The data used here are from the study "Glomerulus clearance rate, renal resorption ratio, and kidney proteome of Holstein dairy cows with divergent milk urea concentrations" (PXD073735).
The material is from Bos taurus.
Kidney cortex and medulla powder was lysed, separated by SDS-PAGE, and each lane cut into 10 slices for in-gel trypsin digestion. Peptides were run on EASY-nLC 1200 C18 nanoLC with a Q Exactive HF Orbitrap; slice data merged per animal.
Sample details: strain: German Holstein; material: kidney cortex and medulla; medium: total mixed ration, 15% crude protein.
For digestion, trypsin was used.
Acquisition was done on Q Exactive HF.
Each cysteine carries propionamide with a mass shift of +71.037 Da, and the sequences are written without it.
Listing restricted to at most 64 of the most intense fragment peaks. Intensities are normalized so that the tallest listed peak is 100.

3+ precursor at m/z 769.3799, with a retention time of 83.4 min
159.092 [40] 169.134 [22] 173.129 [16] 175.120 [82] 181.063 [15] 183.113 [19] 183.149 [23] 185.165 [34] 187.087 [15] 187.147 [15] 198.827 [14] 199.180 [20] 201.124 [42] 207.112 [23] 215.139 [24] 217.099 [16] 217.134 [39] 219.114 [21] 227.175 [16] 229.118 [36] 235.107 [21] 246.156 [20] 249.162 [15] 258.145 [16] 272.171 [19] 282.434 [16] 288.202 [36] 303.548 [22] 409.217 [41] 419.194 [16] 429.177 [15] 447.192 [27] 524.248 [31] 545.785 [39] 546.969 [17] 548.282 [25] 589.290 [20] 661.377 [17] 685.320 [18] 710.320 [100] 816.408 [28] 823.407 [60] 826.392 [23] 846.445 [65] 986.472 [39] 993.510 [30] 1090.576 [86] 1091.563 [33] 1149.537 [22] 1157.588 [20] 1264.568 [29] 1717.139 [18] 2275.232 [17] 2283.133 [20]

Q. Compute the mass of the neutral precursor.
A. The m/z less the proton mass (1.00728), all multiplied by 3, is 2305.118 Da.

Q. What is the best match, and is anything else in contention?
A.
* TTGEINSILLDYYLWDYAR [0.99]

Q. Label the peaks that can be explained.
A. 159.092 -> imm W, 175.120 -> y1, 246.156 -> y2, 409.217 -> y3, 524.248 -> y4, 685.320 -> b7-H2O, 710.320 -> y5, 816.408 -> b8, 823.407 -> y6, 986.472 -> y7, 1149.537 -> y8, 1157.588 -> b11, 1264.568 -> y9

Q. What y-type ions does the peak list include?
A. y1, y2, y3, y4, y5, y6, y7, y8 and y9.

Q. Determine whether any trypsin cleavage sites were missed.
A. Zero.

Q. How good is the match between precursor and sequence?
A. The calculated m/z equals 769.3828; accordingly, the error equals -3.8 ppm.

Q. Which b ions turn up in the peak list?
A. b8 and b11.